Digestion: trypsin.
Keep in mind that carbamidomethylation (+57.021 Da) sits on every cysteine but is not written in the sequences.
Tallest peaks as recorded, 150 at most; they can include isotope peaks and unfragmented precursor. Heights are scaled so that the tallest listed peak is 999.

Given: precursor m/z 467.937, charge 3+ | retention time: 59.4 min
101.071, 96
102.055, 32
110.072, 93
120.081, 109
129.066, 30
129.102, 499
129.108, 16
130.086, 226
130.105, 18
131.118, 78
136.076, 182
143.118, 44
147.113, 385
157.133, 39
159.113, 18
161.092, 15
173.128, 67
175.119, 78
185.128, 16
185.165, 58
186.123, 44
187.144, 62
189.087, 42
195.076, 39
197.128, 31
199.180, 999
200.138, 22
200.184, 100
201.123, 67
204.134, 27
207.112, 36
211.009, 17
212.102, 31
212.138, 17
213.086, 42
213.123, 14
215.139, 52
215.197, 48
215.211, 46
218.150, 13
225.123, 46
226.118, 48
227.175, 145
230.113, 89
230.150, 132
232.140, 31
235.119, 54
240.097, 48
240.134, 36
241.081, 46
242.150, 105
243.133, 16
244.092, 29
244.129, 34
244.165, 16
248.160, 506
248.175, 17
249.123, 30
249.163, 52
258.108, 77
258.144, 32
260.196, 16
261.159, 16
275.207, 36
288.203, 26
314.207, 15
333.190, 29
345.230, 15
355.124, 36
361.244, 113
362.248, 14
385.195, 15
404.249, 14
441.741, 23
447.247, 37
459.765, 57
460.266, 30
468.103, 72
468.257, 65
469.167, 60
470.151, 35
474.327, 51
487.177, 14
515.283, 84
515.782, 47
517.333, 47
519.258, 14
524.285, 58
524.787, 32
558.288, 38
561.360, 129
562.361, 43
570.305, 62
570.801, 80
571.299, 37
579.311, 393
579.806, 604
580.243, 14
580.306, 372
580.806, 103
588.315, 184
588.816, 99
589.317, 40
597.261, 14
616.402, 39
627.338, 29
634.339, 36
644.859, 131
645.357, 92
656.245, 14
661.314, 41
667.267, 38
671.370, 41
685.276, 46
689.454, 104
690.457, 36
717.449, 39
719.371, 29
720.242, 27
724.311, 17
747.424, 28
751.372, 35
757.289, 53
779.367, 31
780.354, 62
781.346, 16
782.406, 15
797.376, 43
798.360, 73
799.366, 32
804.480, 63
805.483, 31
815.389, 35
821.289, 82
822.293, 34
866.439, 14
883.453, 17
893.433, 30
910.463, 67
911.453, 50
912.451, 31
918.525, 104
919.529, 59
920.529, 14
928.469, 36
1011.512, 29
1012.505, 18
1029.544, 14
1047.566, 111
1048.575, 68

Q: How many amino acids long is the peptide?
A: 12 residues.

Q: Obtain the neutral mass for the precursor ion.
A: Subtract 1.00728 from the m/z and multiply the result by 3: 1400.789 Da.

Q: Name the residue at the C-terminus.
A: Lysine (K)

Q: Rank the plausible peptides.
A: LIQENDKSLITK - 99%

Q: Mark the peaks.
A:
- immonium Q, 101.071
- immonium E, 102.055
- y1-H2O, 129.102
- y1-NH3, 130.086
- y1-H2O isotope, 130.105
- y1, 147.113
- internal SL-CO, 173.128
- internal IT-CO, 187.144
- internal IT-H2O, 197.128
- a2, 199.180
- a2 isotope, 200.184
- internal SL, 201.123
- internal IT, 215.139
- b2, 227.175
- internal QE-CO, 230.113
- y2-H2O, 230.150
- internal QE-H2O, 240.097
- internal IQ, 242.150
- internal EN, 244.092
- internal DK, 244.129
- y2, 248.160
- y2 isotope, 249.163
- internal QE, 258.108
- internal SLI, 314.207
- y6^2, 345.230
- y3, 361.244
- y3 isotope, 362.248
- y8^2, 459.765
- y8^2 isotope, 460.266
- y4, 474.327
- internal QEND, 487.177
- y9-H2O^2, 515.283
- y9-H2O^2 isotope, 515.782
- y9^2, 524.285
- y9^2 isotope, 524.787
- y5, 561.360
- y5 isotope, 562.361
- y10-H2O^2, 579.311
- y10-NH3^2, 579.806
- y10-NH3^2 isotope, 580.306
- y10-NH3^2 2nd isotope, 580.806
- y10^2, 588.315
- y10^2 isotope, 588.816
- y10^2 2nd isotope, 589.317
- y11^2, 644.859
- y11^2 isotope, 645.357
- y6, 689.454
- y6 isotope, 690.457
- y7, 804.480
- y7 isotope, 805.483
- b8-H2O, 910.463
- b8-NH3, 911.453
- b8-NH3 isotope, 912.451
- y8, 918.525
- y8 isotope, 919.529
- y8 2nd isotope, 920.529
- b8, 928.469
- y9, 1047.566
- y9 isotope, 1048.575